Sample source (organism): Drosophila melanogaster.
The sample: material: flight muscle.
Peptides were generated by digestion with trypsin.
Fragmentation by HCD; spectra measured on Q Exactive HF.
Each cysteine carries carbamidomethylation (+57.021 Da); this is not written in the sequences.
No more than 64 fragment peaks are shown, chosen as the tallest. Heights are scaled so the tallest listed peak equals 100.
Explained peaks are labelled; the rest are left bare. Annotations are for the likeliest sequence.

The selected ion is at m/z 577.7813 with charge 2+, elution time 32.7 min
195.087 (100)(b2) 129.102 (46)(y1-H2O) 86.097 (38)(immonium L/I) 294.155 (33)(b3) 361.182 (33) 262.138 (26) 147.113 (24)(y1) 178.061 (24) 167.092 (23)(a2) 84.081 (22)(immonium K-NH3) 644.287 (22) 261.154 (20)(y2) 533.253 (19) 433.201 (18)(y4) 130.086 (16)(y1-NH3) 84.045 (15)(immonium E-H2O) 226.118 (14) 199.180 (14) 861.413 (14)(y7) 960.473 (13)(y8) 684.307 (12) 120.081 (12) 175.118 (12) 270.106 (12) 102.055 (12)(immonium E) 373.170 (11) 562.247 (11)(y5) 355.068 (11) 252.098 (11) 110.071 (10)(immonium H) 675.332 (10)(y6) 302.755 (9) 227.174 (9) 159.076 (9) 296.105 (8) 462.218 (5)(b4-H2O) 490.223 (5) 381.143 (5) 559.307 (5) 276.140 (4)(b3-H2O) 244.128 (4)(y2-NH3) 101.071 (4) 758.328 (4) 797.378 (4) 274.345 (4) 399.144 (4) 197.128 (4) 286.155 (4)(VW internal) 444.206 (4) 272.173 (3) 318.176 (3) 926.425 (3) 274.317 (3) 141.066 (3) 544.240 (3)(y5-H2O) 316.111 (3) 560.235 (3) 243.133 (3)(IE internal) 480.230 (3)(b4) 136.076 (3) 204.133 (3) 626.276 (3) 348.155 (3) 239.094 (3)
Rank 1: GHVWIEGDNK
Assignment confidence: 0.99
Mass error: -3.1 ppm; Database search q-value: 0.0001; Precursor neutral mass: 1153.548 Da; Residues the ladder does not order: G1-H2, G7-D8